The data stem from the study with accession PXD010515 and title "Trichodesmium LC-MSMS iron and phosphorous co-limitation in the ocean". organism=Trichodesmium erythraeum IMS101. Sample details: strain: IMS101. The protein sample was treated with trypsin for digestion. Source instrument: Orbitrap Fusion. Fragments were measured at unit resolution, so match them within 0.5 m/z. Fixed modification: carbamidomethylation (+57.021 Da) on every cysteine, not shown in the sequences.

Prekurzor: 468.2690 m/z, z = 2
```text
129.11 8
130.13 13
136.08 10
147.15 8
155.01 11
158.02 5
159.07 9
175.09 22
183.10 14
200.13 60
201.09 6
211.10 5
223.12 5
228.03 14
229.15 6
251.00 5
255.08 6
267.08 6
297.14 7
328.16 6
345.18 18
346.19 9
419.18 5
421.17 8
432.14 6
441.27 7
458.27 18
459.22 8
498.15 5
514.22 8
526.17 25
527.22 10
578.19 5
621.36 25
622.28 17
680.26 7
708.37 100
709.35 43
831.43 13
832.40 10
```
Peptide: NLSYLGIR
Confidence in the match: 99%
Alternative assignments: none found
Molecular formula: C42H70N12O12 | Mass error: -0.2 ppm | Explained intensity: 59% | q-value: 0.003 | Source protein: GDP-mannose 4,6-dehydratase (gmd, Q110G5) | Residues: 42-49 | Order not shown by the fragments: N1-L2, G6-I7
Annotated peaks:
y1 175.09
y3 345.18
y4 458.27
y5 621.36
y6 708.37
b2 228.03
y1-NH3 158.02
y3-NH3 328.16
y4-NH3 441.27
b2-NH3 211.10
b3-H2O 297.14
a2 200.13
imm. Y 136.08
y6 13C 709.35